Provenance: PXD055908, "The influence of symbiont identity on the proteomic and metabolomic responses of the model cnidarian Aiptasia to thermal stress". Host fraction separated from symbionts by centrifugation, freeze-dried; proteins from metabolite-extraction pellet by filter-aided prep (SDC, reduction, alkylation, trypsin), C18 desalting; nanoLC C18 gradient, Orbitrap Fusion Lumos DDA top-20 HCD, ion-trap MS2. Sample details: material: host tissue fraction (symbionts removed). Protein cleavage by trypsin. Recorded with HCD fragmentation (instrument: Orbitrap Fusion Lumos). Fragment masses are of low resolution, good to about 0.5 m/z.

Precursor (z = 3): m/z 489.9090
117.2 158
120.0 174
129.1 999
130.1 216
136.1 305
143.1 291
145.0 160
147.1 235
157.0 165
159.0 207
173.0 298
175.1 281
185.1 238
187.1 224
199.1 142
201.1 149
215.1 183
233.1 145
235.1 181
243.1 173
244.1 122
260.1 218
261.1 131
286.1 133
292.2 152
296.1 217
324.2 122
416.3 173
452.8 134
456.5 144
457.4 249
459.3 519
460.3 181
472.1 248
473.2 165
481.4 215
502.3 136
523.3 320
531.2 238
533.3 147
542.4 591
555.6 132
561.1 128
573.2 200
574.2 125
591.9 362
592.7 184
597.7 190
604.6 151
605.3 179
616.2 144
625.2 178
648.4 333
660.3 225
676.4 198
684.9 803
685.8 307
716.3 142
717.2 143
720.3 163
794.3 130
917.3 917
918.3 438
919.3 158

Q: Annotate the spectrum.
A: 175.1 (y1); 416.3 (y3); 531.2 (y4); 660.3 (y5); 917.3 (y7); 459.3 (y7^2+); 523.3 (y8^2+); 605.3 (y9^2+); 684.9 (y10^2+); 260.1 (b2); 648.4 (b5); 157.0 (y1-H2O); 286.1 (y2-NH3); 136.1 (imm Y); 918.3 (y7 isotope)

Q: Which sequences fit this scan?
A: VC[Carbamidomethyl]YKPC[Carbamidomethyl]EDLKR, firm, 99%

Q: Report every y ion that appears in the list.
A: y1, y3, y4, y5, y7, y8, y9 and y10.

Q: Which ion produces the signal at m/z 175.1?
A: The ion y1 gives the peak at m/z 175.1; it corresponds to the last residue (R), charge 1+.

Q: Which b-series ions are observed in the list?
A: b2 and b5.

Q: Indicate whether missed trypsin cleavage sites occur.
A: Cleavage did not occur after K10; the total is 1.